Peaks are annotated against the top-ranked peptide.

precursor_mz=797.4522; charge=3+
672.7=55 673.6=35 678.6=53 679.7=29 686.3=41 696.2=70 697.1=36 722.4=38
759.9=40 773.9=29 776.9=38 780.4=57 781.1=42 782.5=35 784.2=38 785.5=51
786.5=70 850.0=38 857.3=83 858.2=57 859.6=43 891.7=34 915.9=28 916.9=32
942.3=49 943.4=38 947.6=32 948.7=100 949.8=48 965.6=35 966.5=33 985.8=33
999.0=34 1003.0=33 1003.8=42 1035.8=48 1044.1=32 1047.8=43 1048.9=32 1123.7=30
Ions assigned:
ion	m/z
b13 2+	672.7
y6	678.6
y6 isotope	679.7
y13 2+	686.3
b14 2+	722.4
y14 2+	759.9
b17 2+	857.3
y16 2+	859.6
y8	891.7
y17 2+	915.9
b19 2+	942.3
y9	948.7
y9 isotope	949.8
b20 2+	999.0
y10	1047.8
y10 isotope	1048.9
y21 2+	1123.7
Candidates, best first:
1) SGNTTVLSLM[Oxidation]PLLVGNVGLIFTK (90%)
PTMs: oxidation on M10
Chemical formula: C108H184N26O32S
Theoretical neutral mass: 2389.3291 Da
Intensity explained: 45%
Source protein: 60S acidic ribosomal protein P0 (SELMODRAFT_149765, D8RTH0)
Residues whose order the peaks leave open: S1-G2, N3-V6, S8-L9, P11-L13, N16-V17, G18-L19, F21-K23

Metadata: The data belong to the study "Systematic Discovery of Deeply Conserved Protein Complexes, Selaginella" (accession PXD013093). Species: Selaginella moellendorffii. Experimental condition: run type: fraction series; material: green tissue; extract: native protein extract, size exclusion chromatography; fraction: SEC fraction 20. Enzyme used for proteolysis: trypsin. The spectra were recorded on Orbitrap Fusion Lumos. Fragment masses are of low resolution, good to about 0.5 m/z.